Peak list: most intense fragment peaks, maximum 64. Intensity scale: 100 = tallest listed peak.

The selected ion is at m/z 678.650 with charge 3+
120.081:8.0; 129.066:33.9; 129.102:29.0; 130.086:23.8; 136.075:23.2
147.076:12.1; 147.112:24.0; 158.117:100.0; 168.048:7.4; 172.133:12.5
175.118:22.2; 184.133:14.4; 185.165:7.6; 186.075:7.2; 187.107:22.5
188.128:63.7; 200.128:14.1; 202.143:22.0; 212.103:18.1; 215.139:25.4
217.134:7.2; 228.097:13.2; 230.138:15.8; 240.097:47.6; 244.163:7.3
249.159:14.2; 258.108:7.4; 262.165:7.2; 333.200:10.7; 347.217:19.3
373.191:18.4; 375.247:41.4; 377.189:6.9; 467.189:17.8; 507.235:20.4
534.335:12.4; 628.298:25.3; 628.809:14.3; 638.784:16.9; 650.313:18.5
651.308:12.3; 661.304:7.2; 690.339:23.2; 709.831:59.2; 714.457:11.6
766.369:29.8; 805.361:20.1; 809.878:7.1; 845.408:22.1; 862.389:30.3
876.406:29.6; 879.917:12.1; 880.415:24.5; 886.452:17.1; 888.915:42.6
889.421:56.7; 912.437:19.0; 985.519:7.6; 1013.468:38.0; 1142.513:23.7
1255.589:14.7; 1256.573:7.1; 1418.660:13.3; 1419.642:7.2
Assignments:
  147.11 y1 +K
  690.34 y5
  805.36 y6 +D
  876.41 y7 +A
  1013.47 y8 +H
  507.24 y8++
  1142.51 y9 +Q(deam)
  1255.59 y10 +L
  628.30 y10++
  1418.66 y11 +Y
  709.83 y11++
  766.37 y12++ +I
  845.41 y14++ +GT
  888.92 y15++ +S
  258.11 b2 +EQ
  129.10 y1-H2O
  130.09 y1-NH3
  880.42 y15-NH3++
  240.10 b2-H2O
  136.08 Imm-Y
  889.42 y15++ isotope
Likeliest peptide: EQSGTIYLQ(deam)HADEEREK
Estimated confidence: 0.99
Modified residues: deamidation on Q9; Explained intensity: 44%; Bond coverage: 11 of 16; Precursor neutral mass: 2032.928 Da; Order taken from the database: E1-Q2, G4-T5, E13-E16

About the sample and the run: The sample derives from Homo sapiens. Experimental condition: run type: fraction series; strain: HEK293; material: cells; dose: 250 µg peptide; fraction: 03. Protease for the digest: trypsin. Fragmentation method: HCD.